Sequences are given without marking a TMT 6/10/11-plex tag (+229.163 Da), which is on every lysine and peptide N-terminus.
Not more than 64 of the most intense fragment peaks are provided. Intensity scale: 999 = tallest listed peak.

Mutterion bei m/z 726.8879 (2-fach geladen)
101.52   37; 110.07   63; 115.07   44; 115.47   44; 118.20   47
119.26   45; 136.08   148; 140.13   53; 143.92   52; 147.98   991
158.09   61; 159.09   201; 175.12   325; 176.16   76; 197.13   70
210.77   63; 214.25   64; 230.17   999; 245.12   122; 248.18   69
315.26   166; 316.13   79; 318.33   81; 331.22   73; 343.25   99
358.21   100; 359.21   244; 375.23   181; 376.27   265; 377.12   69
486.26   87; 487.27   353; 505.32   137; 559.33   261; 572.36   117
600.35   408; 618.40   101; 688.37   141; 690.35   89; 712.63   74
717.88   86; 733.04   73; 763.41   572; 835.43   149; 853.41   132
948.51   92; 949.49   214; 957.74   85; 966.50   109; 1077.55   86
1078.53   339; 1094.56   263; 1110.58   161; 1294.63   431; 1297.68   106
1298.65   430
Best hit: EQLYWELSR
Chance of being right: 0.99
Modified residues: only the fixed ones
Monoisotopic mass: 1451.7612 Da
Intensity explained: 53%
Bonds covered: 7 of 8
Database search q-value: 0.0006
Residues the ladder does not order: L7-S8
Fragment matches:
101.52   37 unassigned; 110.07   63 unassigned; 115.07   44 unassigned; 115.47   44 unassigned; 118.20   47 unassigned
119.26   45 unassigned; 136.08   148 imm(Y); 140.13   53 unassigned; 143.92   52 unassigned; 147.98   991 unassigned
158.09   61 y1-NH3; 159.09   201 imm(W); 175.12   325 y1; 176.16   76 unassigned; 197.13   70 unassigned
210.77   63 unassigned; 214.25   64 unassigned; 230.17   999 whole tag; 245.12   122 y2-NH3; 248.18   69 unassigned
315.26   166 unassigned; 316.13   79 internal WE; 318.33   81 unassigned; 331.22   73 a1; 343.25   99 unassigned
358.21   100 y3-NH3; 359.21   244 b1; 375.23   181 y3; 376.27   265 unassigned; 377.12   69 unassigned
486.26   87 y4-H2O; 487.27   353 b2; 505.32   137 unassigned; 559.33   261 unassigned; 572.36   117 a3
600.35   408 b3; 618.40   101 unassigned; 688.37   141 unassigned; 690.35   89 y5; 712.63   74 unassigned
717.88   86 p-H2O++; 733.04   73 unassigned; 763.41   572 b4; 835.43   149 unassigned; 853.41   132 y6
948.51   92 unassigned; 949.49   214 b5; 957.74   85 unassigned; 966.50   109 y7; 1077.55   86 unassigned
1078.53   339 b6; 1094.56   263 y8; 1110.58   161 unassigned; 1294.63   431 unassigned; 1297.68   106 unassigned
1298.65   430 unassigned

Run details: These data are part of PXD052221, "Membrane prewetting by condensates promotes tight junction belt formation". Origin (species): Canis lupus familiaris. The sample: strain: MDCK-II. Peptides were produced with trypsin as the protease. Which instrument? Orbitrap Fusion Lumos.